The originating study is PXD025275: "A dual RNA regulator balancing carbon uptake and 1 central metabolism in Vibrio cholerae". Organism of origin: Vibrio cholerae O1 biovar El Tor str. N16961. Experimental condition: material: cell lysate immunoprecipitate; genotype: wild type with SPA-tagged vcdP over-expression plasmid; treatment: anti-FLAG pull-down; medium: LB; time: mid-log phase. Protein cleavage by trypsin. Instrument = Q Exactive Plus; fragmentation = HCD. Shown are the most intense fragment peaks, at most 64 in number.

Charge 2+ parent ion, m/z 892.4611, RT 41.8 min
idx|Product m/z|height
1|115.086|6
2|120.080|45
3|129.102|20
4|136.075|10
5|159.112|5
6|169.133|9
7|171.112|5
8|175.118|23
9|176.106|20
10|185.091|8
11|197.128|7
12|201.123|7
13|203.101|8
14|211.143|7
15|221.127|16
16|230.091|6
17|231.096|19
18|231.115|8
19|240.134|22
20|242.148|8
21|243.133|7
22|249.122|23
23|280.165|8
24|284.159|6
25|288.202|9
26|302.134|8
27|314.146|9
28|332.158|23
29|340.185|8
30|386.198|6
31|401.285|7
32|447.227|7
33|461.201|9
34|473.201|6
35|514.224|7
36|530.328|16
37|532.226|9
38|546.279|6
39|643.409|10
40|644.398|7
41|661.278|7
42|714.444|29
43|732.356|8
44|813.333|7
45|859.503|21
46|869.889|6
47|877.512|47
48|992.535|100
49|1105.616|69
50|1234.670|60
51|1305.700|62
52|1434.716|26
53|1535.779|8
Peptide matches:
1. FTTEAEIDYAIELIR - very strong
Chemical formula: C81H126N18O27; Precursor mass error: +2.1 ppm; Explained intensity: 73%; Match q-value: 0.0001; Protein: Cysteine desulfurase IscS (iscS, Q9KTY2); Location: 360-374; Species: Vibrio cholerae; Observed mass: 1782.908 Da; Stretches of unproven order: F1-T2, T3-E4
Fragment assignments: 175.118 (y1), 288.202 (y2), 401.285 (y3), 530.328 (y4), 643.409 (y5), 714.444 (y6), 877.512 (y7), 992.535 (y8), 1105.616 (y9), 1234.670 (y10), 1305.700 (y11), 1535.779 (y13), 249.122 (b2), 859.503 (y7-H2O), 231.115 (b2-H2O), 332.158 (b3-H2O), 461.201 (b4-H2O), 661.278 (b6-H2O), 221.127 (a2), 185.091 (int. TT-H2O), 203.101 (int. TT), 231.096 (int. TE), 243.133 (int. EI), 302.134 (int. TEA), 120.080 (Imm-F), 136.075 (Imm-Y)